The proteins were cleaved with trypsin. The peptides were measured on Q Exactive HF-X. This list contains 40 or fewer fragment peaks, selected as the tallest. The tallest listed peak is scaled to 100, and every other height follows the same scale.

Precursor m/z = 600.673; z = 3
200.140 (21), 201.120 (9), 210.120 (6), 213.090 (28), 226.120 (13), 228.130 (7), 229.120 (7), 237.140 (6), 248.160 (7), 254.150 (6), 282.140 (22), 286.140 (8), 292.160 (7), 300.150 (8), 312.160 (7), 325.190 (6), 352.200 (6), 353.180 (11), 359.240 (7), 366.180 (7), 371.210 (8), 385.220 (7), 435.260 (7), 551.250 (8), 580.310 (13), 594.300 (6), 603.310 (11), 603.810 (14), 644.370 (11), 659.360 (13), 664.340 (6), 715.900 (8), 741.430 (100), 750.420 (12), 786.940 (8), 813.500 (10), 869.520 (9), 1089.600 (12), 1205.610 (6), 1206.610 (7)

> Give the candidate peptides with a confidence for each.
1. QVAALDLGYKPGVEAIR (prob. 99%)

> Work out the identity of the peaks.
a2 = 200.14; b2-H2O = 210.12; b2 = 228.13; int(PGV) = 254.15; b3-NH3 = 282.14; int(DLG) = 286.14; b4-H2O = 352.20; b4-NH3 = 353.18; y3 = 359.24; y7(2+) = 371.21; y8(2+) = 435.26; b6-H2O = 580.31; y6 = 644.37; y12(2+) = 659.36; y13(2+) = 715.90; y7 = 741.43; b8-H2O = 750.42; y15(2+) = 786.94; y8 = 869.52; y10 = 1089.60

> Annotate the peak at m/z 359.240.
It is y3 at m/z 359.240: the last 3 residues (AIR), charge 1+.

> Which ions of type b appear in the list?
b2.

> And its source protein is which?
NADH-ubiquinone oxidoreductase 75 kDa subunit, mitochondrial (Ndufs1, Q66HF1), residues 522 to 538.

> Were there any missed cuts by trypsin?
Zero.